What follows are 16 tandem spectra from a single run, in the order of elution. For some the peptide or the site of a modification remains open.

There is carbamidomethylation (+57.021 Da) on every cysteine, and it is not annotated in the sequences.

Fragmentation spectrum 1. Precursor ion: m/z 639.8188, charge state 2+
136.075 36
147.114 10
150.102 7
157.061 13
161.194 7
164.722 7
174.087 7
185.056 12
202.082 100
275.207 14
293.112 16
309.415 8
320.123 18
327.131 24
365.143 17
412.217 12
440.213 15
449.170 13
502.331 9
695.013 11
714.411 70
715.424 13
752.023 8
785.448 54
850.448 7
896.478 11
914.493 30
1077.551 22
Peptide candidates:
  SNYEAPDNIKK [99%]
Mods: none
Cleavages seen: 7 of 10
Peak labels: {"imm(Y)": 136.075, "y_1": 147.114, "a_2": 174.087, "b_2-NH3": 185.056, "b_2": 202.082, "y_2": 275.207, "internal-YE": 293.112, "internal-PDN": 327.131, "b_3": 365.143, "internal-PDNI": 440.213, "y_4": 502.331, "y_6": 714.411, "y_7": 785.448, "y_8-H2O": 896.478, "y_8": 914.493, "y_9": 1077.551}

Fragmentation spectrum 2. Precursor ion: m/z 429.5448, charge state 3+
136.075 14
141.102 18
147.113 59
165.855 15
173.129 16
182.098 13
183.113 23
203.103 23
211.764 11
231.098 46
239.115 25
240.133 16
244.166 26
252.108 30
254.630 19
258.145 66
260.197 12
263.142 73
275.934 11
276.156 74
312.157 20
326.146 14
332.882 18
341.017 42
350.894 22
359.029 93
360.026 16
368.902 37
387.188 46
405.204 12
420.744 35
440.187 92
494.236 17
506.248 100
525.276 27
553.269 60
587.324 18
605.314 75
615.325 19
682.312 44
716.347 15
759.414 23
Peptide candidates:
  STHNLEVTEEK [99%]
Mods: none
Cleavages seen: 8 of 10
Peak labels: {"y_1": 147.113, "y_3++": 203.103, "internal-TE": 231.098, "internal-TH": 239.115, "internal-HN": 252.108, "y_2-H2O": 258.145, "y_2": 276.156, "b_3": 326.146, "y_3-H2O": 387.188, "y_3": 405.204, "b_4": 440.187, "internal-HNLE": 494.236, "y_4": 506.248, "a_5": 525.276, "b_5": 553.269, "y_5": 605.314, "b_6": 682.312, "y_6-H2O": 716.347}

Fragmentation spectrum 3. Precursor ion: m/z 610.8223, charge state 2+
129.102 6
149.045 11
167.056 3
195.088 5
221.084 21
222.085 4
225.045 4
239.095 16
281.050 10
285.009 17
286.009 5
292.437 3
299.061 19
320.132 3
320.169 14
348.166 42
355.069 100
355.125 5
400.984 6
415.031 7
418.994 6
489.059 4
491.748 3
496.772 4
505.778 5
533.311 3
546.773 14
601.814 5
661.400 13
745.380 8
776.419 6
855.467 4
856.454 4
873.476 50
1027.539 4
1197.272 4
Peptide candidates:
  [-17.0265]-QVHPDTGISRK [90%]
Mods: cyclisation to pyroglutamate on the N-terminus
Cleavages seen: 4 of 10
Peak labels: {"y_1-H2O": 129.102, "a_3": 320.169, "b_3": 348.166, "y_9-H2O++": 496.772, "y_9++": 505.778, "precursor-H2O++": 601.814, "y_6": 661.400, "y_7": 776.419, "y_8-H2O": 855.467, "y_8-NH3": 856.454, "y_8": 873.476}

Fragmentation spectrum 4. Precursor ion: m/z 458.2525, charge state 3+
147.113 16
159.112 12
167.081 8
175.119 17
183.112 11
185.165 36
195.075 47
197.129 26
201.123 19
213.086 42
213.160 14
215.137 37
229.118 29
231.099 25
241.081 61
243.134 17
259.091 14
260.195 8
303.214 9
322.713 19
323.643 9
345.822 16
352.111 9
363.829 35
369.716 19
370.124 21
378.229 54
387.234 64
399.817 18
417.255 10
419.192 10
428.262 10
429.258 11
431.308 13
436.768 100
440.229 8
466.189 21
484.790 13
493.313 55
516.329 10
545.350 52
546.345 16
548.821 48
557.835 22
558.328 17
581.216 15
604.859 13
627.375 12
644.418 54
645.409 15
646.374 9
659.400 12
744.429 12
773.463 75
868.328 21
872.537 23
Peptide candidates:
  EEELVEVNKRK [99%]
Mods: none
Cleavages seen: 9 of 10
Peak labels: {"y_1": 147.113, "internal-LV-CO": 185.165, "internal-VE-CO": 201.123, "internal-LV": 213.160, "internal-EL-CO": 215.137, "internal-VE": 229.118, "a_2": 231.099, "b_2-H2O": 241.081, "internal-EL": 243.134, "b_2": 259.091, "y_2": 303.214, "y_5++": 322.713, "b_3-H2O": 370.124, "y_6-H2O++": 378.229, "y_6++": 387.234, "y_7-NH3++": 428.262, "y_3": 431.308, "y_7++": 436.768, "y_8-NH3++": 484.790, "y_8++": 493.313, "y_4": 545.350, "y_9-H2O++": 548.821, "y_9++": 557.835, "y_5": 644.418, "y_6": 773.463, "y_7": 872.537}

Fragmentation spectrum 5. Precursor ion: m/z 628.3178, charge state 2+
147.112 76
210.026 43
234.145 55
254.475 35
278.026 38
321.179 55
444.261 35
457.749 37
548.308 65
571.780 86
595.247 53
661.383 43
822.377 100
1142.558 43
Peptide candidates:
  INDDHINISSK [99%]
Mods: none
Cleavages seen: 7 of 10
Peak labels: {"y_1": 147.112, "y_2": 234.145, "y_3": 321.179, "y_5": 548.308, "y_10++": 571.780, "b_5": 595.247, "y_6": 661.383, "b_7": 822.377, "y_10": 1142.558}

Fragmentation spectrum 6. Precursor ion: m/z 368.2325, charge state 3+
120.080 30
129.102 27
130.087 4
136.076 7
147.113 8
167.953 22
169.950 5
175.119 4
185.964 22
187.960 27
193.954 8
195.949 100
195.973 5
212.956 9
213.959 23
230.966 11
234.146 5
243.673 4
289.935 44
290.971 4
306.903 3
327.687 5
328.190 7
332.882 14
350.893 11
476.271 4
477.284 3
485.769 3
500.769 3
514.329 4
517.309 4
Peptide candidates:
  KKGSIIEISK [90%]
Mods: none
Cleavages seen: 5 of 9
Peak labels: {"b_2++": 129.102, "y_1-NH3": 130.087, "y_1": 147.113, "y_2": 234.146, "y_4": 476.271, "b_5": 514.329}

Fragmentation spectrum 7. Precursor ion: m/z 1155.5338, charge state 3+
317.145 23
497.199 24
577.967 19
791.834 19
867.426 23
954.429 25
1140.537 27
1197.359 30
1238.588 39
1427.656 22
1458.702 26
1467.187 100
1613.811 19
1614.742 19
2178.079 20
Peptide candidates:
  STGASQPGSSEPSNPVSSGHSVSTVSVSQTSTSSEK [60%]
Peak labels: {"b_4": 317.145, "y_17-NH3++": 867.426, "y_9": 954.429, "y_11": 1140.537, "y_25++": 1238.588, "y_30++": 1467.187, "y_16": 1613.811, "y_22": 2178.079}

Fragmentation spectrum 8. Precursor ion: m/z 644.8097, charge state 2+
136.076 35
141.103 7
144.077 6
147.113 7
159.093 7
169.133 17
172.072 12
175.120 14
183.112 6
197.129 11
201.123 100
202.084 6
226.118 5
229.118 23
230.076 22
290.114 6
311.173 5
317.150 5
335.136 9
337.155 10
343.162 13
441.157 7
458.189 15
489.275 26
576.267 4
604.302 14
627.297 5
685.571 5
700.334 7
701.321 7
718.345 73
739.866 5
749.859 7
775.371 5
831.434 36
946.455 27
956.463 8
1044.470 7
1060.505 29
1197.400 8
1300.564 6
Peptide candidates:
  DLNDINDSNIR [99%]
Mods: none
Cleavages seen: 7 of 10
Peak labels: {"y_1": 175.120, "a_2": 201.123, "internal-SN": 202.084, "b_2": 229.118, "internal-ND": 230.076, "b_3": 343.162, "b_4-NH3": 441.157, "b_4": 458.189, "y_4": 489.275, "y_5": 604.302, "y_6-H2O": 700.334, "y_6-NH3": 701.321, "y_6": 718.345, "y_7": 831.434, "y_8": 946.455, "y_9": 1060.505}

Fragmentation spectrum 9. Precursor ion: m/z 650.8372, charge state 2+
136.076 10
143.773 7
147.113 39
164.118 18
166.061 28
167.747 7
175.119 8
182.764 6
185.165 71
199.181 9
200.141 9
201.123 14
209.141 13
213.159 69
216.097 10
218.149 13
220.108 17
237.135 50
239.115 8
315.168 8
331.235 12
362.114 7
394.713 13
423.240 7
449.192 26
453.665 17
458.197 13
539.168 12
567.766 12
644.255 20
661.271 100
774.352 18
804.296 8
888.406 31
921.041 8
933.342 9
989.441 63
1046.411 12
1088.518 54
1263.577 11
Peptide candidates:
  VIVTNLPDNCR [99%]
Mods: only the fixed ones
Cleavages seen: 7 of 10
Peak labels: {"y_1": 175.119, "a_2": 185.165, "internal-VT": 201.123, "b_2": 213.159, "internal-TN": 216.097, "internal-VTN": 315.168, "y_3": 449.192, "y_5": 661.271, "y_6": 774.352, "y_7": 888.406, "y_8": 989.441, "y_9": 1088.518}

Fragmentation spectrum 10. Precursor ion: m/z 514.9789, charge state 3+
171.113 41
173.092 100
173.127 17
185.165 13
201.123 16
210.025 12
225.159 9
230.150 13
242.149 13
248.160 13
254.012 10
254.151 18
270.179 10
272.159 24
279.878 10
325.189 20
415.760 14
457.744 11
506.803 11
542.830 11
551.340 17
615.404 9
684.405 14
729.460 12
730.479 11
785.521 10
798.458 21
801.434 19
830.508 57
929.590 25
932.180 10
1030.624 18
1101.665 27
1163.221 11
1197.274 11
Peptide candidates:
  TAVAVATVTNGKGLIK [90%]
Mods: none
Cleavages seen: 7 of 15
Peak labels: {"internal-AV": 171.113, "b_2": 173.092, "internal-TV-CO": 173.127, "internal-TV": 201.123, "internal-AVA": 242.149, "b_3-H2O": 254.151, "internal-VAV": 270.179, "b_3": 272.159, "b_4-H2O": 325.189, "y_8++": 415.760, "y_10-H2O++": 506.803, "y_11-NH3++": 542.830, "y_11++": 551.340, "y_7": 729.460, "y_8": 830.508, "y_9": 929.590, "y_10": 1030.624, "y_11": 1101.665}

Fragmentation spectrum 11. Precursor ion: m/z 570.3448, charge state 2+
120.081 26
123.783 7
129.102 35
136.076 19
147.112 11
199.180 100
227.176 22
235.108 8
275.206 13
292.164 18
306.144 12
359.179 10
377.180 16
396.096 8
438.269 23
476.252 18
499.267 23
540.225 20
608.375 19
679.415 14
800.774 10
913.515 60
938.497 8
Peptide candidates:
  LISFAAVYKK [99%]
Mods: none
Cleavages seen: 6 of 9
Peak labels: {"imm(F)": 120.081, "y_1-H2O": 129.102, "imm(Y)": 136.076, "y_1": 147.112, "a_2": 199.180, "b_2": 227.176, "internal-SF": 235.108, "y_2": 275.206, "internal-YK": 292.164, "internal-SFA": 306.144, "internal-SFAA": 377.180, "y_3": 438.269, "y_5": 608.375, "y_6": 679.415, "y_8": 913.515}

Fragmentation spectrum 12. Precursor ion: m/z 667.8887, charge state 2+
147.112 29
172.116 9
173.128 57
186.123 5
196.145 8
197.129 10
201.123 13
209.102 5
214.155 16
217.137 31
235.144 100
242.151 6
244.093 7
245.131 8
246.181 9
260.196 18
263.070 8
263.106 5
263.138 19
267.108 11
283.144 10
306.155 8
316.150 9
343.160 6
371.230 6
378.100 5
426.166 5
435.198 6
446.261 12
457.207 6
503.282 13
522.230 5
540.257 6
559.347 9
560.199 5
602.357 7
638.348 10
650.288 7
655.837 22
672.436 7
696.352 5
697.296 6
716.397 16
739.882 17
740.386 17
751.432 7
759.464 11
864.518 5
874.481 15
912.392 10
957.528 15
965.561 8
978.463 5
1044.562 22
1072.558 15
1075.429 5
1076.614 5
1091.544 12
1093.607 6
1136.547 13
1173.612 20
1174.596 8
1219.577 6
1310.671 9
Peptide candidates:
  QIQTLIDTFKK [90%]
Mods: none
Cleavages seen: 6 of 10
Peak labels: {"y_1": 147.112, "a_2": 214.155, "b_2": 242.151, "y_5": 638.348, "y_6": 751.432, "y_7": 864.518, "y_8": 965.561}
Another precursor seems to contribute: VYFDPAHESGAINVNEIK, 3+, precursor 668.34. Ions: y_2 260.196, b_2 263.138, y_4 503.282, y_9 957.528, y_10 1044.562, y_11 1173.612, y_12 1310.671

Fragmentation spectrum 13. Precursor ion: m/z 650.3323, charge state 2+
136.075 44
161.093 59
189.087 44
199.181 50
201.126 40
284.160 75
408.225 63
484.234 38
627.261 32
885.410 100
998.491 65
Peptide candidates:
  TSLIDNTFFNK [90%]
Mods: none
Cleavages seen: 4 of 10
Peak labels: {"a_2": 161.093, "b_2": 189.087, "b_3-H2O": 284.160, "y_3": 408.225, "y_7": 885.410, "y_8": 998.491}

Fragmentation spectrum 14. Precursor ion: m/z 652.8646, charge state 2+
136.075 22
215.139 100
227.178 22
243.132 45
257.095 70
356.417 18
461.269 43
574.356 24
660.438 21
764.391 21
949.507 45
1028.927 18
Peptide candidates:
  EIINNFISNIK [90%]
Mods: none
Cleavages seen: 4 of 10
Peak labels: {"a_2": 215.139, "b_2": 243.132, "y_4": 461.269, "y_5": 574.356, "y_8": 949.507}

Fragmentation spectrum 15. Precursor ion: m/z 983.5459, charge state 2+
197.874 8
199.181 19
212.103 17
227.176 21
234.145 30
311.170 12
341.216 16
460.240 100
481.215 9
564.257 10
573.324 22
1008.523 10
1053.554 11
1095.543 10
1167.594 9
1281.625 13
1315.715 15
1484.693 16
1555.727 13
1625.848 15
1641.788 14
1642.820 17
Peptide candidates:
  LINPNVNSDSLIIIPESK [90%]
Mods: none
Cleavages seen: 7 of 17
Peak labels: {"a_2": 199.181, "internal-NP": 212.103, "b_2": 227.176, "y_2": 234.145, "internal-PNV": 311.170, "b_3": 341.216, "y_4": 460.240, "y_5": 573.324, "b_11": 1167.594, "y_12": 1315.715, "y_15": 1625.848}

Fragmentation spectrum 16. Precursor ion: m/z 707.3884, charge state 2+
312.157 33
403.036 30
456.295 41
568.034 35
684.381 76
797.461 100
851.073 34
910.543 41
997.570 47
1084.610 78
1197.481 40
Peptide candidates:
  DTISSLLNNPLAR [99%]
Mods: none
Cleavages seen: 6 of 12
Peak labels: {"b_3-H2O": 312.157, "y_4": 456.295, "y_6": 684.381, "y_7": 797.461, "y_8": 910.543, "y_9": 997.570, "y_10": 1084.610}

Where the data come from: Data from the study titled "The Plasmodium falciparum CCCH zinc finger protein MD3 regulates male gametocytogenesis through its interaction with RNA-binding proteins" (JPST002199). Sample conditions: organism: Plasmodium falciparum. enzyme=trypsin. Fragmentation was carried out by HCD.